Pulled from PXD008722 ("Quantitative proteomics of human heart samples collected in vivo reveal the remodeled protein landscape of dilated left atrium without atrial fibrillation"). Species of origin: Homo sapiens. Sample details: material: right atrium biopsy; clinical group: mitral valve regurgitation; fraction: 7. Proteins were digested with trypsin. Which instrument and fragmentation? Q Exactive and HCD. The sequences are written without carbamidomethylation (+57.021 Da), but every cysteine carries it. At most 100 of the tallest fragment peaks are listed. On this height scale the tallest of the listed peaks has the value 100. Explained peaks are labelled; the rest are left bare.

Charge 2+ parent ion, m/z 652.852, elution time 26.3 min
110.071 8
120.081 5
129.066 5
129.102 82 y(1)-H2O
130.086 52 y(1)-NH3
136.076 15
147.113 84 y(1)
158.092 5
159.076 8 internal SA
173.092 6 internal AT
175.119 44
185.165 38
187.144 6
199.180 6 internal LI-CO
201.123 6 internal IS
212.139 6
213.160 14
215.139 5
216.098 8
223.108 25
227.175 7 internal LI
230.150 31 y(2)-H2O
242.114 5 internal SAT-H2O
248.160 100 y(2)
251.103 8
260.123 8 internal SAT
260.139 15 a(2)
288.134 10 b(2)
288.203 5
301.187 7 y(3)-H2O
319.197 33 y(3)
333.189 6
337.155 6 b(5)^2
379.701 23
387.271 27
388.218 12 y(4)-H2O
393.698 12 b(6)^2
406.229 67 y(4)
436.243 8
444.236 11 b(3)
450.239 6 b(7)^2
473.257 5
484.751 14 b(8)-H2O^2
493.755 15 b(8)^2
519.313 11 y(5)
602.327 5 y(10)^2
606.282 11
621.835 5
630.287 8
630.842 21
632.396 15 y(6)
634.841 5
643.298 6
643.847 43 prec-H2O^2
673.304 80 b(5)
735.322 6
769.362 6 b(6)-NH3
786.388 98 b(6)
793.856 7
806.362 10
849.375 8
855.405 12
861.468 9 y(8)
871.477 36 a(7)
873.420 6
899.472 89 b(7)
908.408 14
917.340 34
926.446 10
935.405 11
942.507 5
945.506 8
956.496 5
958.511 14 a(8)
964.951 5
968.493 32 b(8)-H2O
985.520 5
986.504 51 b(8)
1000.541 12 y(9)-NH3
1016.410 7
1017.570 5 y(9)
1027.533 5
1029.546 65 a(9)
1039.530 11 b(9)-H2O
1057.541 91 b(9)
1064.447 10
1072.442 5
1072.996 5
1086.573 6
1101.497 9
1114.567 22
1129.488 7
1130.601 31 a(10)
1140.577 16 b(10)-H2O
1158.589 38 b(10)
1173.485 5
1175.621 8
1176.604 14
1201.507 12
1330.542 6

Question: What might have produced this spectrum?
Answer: TWRNDLISATK
Match confidence: 0.99